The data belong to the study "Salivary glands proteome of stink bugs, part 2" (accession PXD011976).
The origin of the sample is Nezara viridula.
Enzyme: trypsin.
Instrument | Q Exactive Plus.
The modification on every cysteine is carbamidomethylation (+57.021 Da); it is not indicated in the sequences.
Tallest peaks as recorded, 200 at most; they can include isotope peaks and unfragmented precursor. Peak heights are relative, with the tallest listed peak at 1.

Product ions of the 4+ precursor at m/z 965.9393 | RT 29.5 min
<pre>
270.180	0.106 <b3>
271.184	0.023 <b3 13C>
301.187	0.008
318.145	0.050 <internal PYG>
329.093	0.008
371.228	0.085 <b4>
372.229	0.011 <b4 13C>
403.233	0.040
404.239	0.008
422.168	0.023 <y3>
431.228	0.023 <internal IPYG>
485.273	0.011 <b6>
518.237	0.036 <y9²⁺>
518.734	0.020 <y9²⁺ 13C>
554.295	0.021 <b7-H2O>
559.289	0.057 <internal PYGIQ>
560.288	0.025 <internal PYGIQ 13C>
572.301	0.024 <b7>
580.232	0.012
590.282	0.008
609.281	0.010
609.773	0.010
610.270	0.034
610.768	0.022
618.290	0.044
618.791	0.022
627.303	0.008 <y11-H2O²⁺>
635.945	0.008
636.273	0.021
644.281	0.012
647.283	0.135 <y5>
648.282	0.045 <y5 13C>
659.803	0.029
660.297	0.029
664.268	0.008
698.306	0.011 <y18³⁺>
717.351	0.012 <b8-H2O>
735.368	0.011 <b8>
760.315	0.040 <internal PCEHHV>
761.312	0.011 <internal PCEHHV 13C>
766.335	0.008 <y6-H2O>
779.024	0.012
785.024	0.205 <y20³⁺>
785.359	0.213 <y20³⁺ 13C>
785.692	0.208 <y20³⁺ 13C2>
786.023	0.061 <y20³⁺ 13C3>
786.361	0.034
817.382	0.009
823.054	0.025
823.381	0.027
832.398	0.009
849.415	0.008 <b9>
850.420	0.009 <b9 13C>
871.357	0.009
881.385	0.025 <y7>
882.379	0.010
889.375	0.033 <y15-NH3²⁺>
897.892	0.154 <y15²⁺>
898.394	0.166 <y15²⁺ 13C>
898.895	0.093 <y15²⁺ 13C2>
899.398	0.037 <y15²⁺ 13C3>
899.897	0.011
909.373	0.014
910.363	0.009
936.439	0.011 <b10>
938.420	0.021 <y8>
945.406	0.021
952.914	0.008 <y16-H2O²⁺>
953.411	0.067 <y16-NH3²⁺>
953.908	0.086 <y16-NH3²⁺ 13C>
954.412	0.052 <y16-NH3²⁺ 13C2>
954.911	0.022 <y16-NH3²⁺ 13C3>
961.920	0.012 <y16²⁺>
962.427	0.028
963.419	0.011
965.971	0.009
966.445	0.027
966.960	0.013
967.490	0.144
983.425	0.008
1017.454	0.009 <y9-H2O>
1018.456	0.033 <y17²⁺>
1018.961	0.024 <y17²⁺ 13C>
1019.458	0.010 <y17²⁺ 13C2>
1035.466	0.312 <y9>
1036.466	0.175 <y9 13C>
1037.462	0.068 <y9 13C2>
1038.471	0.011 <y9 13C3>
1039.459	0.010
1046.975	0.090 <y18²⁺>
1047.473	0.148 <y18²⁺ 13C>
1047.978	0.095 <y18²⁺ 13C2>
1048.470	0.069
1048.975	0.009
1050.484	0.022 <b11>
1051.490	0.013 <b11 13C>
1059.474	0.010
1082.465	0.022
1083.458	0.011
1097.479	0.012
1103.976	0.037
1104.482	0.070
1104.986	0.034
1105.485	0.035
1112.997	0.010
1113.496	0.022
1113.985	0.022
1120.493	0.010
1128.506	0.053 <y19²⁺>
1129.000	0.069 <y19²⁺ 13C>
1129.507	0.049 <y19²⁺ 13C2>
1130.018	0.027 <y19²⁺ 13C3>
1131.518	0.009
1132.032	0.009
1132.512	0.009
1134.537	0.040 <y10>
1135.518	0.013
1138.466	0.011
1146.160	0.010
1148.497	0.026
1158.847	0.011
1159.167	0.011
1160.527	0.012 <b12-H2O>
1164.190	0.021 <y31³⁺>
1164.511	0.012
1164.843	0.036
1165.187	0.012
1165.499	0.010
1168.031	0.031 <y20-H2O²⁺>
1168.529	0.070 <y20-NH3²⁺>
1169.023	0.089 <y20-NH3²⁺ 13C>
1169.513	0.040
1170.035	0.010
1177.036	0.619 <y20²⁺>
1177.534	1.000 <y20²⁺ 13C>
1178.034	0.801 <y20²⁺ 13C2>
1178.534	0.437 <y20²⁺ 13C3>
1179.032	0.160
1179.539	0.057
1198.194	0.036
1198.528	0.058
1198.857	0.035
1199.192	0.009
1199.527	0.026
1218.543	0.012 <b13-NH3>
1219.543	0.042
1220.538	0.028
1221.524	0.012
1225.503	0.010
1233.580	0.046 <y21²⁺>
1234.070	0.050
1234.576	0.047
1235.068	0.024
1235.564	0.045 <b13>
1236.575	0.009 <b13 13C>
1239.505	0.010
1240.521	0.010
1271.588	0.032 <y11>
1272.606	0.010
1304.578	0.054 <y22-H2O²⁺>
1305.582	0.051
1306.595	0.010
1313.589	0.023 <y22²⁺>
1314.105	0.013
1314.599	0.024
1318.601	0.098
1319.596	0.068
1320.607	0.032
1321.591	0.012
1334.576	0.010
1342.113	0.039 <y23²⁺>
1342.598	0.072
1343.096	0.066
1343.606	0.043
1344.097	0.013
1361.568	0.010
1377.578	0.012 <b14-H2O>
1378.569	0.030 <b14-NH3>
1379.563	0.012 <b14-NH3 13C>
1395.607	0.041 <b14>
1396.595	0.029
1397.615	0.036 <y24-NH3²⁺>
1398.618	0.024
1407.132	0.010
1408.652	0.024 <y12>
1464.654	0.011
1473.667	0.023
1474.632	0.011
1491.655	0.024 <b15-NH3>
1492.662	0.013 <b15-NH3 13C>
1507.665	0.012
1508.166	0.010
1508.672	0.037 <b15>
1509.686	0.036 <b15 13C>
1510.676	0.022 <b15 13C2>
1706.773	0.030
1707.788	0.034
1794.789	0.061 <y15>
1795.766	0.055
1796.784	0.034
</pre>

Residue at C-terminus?
K, lysine.

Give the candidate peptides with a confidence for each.
GLVTGGSYNSNQGCIPYGIQPCEHHVPGPHPQCDK
Match probability: 99%
Alternatives: none close